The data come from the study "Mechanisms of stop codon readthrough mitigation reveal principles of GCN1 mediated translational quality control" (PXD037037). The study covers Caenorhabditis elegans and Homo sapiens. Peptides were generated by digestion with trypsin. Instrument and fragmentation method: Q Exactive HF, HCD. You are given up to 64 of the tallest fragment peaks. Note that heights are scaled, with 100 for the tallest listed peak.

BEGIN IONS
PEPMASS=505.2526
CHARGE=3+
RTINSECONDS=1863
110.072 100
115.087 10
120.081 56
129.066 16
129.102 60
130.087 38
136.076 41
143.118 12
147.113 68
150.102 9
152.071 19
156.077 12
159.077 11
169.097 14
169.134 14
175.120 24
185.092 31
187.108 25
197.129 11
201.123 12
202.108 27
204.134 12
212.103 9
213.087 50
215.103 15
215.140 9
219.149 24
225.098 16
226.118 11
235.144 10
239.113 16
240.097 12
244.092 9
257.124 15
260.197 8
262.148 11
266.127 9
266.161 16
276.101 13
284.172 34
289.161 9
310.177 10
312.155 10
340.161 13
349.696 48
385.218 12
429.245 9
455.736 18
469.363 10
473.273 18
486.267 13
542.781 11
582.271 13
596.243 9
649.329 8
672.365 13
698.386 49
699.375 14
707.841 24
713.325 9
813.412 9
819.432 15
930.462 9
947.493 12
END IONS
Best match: VDQSHQFSVTTHK
Conf.: near certain, 99%
Runners-up: none
PTMs: none
Molecular formula: C65H100N20O22
Calculated monoisotopic mass: 1512.7321 Da
Mass error: +2.6 ppm
Matched intensity: 42%
Cleavages seen: 10 of 12
Taxon: Caenorhabditis elegans
Order not fixed by the main ion series: Q3-S4, S8-V9
What each peak is: 110.072 = imm. H, 120.081 = imm. F, 129.102 = y1-H2O+, 130.087 = y1-NH3+, 147.113 = y1+, 187.108 = a2+, 215.103 = b2+, 266.161 = y2-H2O+, 284.172 = y2+, 340.161 = internal TTH, 385.218 = y3+, 486.267 = y4+, 542.781 = y9++, 672.365 = y6+, 707.841 = y12++, 819.432 = y7+, 930.462 = y8-NH3+, 947.493 = y8+